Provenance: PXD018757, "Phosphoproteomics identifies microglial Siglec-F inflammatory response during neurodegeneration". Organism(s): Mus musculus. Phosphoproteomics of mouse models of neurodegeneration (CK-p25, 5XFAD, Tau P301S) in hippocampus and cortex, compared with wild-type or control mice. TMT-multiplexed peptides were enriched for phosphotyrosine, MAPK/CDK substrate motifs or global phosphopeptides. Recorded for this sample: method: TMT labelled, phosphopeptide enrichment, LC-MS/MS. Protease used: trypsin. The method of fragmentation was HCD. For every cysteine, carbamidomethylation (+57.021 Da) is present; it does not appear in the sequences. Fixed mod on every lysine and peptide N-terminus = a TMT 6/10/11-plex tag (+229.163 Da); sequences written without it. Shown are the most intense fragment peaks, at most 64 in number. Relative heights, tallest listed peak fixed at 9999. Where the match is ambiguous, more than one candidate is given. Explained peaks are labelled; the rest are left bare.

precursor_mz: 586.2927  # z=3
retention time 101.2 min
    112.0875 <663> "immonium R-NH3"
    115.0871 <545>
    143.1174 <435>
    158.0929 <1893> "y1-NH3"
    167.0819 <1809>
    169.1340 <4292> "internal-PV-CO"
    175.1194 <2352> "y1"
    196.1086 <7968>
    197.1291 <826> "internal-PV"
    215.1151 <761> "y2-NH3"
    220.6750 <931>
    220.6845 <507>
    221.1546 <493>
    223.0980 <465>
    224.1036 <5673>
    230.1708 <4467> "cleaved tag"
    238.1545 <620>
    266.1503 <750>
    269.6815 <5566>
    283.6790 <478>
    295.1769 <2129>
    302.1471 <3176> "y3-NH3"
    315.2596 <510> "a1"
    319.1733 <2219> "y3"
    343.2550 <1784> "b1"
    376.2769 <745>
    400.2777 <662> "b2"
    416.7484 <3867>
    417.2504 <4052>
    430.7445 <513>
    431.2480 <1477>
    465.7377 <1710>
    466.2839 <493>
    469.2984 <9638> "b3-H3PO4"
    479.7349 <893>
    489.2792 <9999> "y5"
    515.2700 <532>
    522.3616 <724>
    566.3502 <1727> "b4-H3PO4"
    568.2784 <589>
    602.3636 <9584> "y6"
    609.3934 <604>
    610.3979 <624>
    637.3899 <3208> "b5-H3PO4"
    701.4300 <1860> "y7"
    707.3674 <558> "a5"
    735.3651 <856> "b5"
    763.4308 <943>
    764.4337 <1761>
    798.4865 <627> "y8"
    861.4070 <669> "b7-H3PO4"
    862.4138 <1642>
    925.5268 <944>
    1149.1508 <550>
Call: LGS(ph)PAGS(ph)PVLGISGR (prob. 99%)
Modifications: phosphorylation on S3 and phosphorylation on S7
Molecular formula: C67[13C]4H124N19[15N]O27P2
Monoisotopic mass: 1755.8525 Da
Explained intensity: 55%
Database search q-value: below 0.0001
From protein: Diacylglycerol kinase theta (Dgkq, Q6P5E8)
Protein's organism: Mus musculus
Order taken from the database: S3-A5, G6-S7, G11-I12, S13-G14